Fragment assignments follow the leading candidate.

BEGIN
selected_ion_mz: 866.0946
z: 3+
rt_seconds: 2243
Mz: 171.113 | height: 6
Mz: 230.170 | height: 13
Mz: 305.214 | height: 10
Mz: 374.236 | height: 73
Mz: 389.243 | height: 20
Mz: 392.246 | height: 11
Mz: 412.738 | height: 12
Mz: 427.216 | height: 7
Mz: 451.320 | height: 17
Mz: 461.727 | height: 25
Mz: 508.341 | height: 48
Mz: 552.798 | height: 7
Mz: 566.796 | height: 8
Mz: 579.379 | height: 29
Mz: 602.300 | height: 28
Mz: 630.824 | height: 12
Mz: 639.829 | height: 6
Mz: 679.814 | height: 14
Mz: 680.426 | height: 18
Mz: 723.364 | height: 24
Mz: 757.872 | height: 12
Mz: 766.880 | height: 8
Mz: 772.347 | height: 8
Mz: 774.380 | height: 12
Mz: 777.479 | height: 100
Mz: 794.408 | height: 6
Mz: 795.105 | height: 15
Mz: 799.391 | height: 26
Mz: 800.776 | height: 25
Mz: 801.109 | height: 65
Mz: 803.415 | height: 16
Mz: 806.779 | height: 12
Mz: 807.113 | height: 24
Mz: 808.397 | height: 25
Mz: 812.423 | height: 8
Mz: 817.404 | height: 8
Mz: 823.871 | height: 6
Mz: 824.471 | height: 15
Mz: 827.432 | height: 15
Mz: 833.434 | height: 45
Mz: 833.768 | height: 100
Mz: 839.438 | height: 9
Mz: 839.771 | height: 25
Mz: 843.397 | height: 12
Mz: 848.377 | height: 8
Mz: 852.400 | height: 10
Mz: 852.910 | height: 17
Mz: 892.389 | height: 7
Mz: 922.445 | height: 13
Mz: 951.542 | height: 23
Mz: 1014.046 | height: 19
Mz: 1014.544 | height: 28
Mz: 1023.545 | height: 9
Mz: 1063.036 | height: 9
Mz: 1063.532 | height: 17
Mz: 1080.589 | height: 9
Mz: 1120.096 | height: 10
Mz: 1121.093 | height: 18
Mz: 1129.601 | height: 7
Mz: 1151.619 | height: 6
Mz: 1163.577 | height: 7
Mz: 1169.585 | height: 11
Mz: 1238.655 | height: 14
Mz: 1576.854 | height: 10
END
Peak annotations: y1 +K(tmtpro) 451.320; y2 +G 508.341; y3 +A 579.379; y4 +T 680.426; y5 +P 777.479; y5^2 389.243; y7 +SS 951.542; y8 +E 1080.589; y9 +A 1151.619; y10 +S 1238.655; y13 +PLQ 1576.854; y17^2 1063.036; b4^2 427.216; b8^2 679.814; y17-H3PO4^2 1014.046; b5-H3PO4 922.445; b5-H3PO4^2 461.727; b7-H3PO4^2 566.796; b8-H3PO4^2 630.824; b11-H3PO4^2 774.380; p-H3PO4^3 833.434; whole tag 305.214; p-H3PO4^3 iso1 833.768; y17-H3PO4^2 iso1 1014.544; y17^2 iso1 1063.532
Putative IDs:
* (tmtpro)-S(ph)PQRS(ph)PLQSAESSPTAGK(tmtpro) | high
Error: +1.1 ppm
Share of listed intensity explained: 50%
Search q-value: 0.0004
Observed mass: 2595.262 Da

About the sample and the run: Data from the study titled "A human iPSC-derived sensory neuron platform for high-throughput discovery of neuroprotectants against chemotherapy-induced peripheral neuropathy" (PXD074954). Biological source: Homo sapiens. Conditions of this sample: run type: fraction series; extract: Fe-NTA phosphopeptide enrichment; fraction: 21. Cleavage enzyme: trypsin. Precursors were fragmented using HCD; instrument: Orbitrap Ascend.